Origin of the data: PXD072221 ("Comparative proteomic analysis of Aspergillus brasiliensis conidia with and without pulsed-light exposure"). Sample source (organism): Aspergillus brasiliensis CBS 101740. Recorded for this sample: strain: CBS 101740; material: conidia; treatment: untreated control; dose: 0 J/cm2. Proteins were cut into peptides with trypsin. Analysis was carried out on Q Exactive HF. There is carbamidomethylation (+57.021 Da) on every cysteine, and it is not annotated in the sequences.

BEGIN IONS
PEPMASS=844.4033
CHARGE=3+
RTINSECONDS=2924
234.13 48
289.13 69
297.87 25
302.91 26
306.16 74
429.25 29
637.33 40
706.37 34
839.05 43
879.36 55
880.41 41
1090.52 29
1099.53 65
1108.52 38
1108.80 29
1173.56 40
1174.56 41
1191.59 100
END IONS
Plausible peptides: {"WFDSNYHYVKPTLQDNQTFK": "about even, 60%"}
Ions assigned: {"306.16": "a2+", "637.33": "y5+", "880.41": "y7+", "1090.52": "y18-H2O++", "1099.53": "y18++", "1174.56": "y10-NH3+", "1191.59": "y10+"}